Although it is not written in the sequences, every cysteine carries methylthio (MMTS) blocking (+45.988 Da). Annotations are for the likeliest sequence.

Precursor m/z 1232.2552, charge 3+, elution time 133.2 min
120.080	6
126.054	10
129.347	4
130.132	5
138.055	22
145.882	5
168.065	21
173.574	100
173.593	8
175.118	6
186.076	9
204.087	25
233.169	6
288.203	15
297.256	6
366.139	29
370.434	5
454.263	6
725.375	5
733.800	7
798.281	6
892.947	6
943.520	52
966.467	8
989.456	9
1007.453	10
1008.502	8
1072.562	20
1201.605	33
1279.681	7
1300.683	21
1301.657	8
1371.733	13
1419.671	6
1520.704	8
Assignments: 175.118 [y1] | 288.203 [y2] | 943.520 [y9] | 1072.562 [y10] | 1201.605 [y11] | 1300.683 [y12] | 1007.453 [b9] | 454.263 [int(PAAIT)] | 120.080 [imm F]
Call: TVCTDITNLMFNFLASDFLMAVEEPAAITSDIR - 90%
Mods: only the fixed ones
Theoretical neutral mass: 3693.7439 Da
Precursor error: -0.0 ppm
Matched intensity: 33%
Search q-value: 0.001
From protein: E3 UFM1-protein ligase 1 (Ufl1, Q8CCJ3)
Location: 575-607
Organism: Mus musculus
Neutral mass: 3693.744 Da
Order not fixed by the main ion series: T1-L9, M10-A21, P25-D31

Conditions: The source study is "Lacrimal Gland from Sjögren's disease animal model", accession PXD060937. The sample under study is from Mus musculus. The sample: material: lacrimal gland; strain: BALB/c; health: healthy control; time: 38 weeks of age; extract: urea lysate, S-Trap tryptic digest. The proteins underwent trypsin digestion. Spectra were recorded on Orbitrap Fusion ETD using HCD fragmentation.